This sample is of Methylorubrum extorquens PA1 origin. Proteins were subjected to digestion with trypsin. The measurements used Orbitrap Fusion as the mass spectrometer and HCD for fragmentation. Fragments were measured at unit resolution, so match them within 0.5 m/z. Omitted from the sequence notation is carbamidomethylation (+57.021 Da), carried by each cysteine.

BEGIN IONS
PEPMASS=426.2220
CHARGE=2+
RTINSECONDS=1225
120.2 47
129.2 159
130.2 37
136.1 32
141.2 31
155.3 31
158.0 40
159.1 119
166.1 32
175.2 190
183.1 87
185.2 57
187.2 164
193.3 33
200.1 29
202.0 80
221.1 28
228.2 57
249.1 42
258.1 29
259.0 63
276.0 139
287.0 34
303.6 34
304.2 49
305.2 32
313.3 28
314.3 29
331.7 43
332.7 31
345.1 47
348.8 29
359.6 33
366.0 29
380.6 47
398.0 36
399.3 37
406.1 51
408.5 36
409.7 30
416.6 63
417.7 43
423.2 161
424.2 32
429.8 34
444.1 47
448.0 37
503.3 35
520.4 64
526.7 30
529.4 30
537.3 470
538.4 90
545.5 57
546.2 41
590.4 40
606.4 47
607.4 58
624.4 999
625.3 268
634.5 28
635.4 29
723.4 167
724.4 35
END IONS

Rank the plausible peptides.
GAVSNFTR
Est. probability: 0.99

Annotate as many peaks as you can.
120.2  imm F
129.2  b2
175.2  y1
200.1  a3
228.2  b3
276.0  y2
423.2  y3
424.2  y3 13C
537.3  y4
538.4  y4 13C
606.4  y5-H2O
624.4  y5
625.3  y5 13C
723.4  y6
724.4  y6 13C

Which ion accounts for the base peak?
Ion y5 is the peak at m/z 624.4: the last 5 residues (SNFTR), charge 1+.

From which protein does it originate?
SDR family oxidoreductase (KEC54_07635, A0AAX3WIL1), residues 157 to 164 (other genes whose proteins hold it: 1).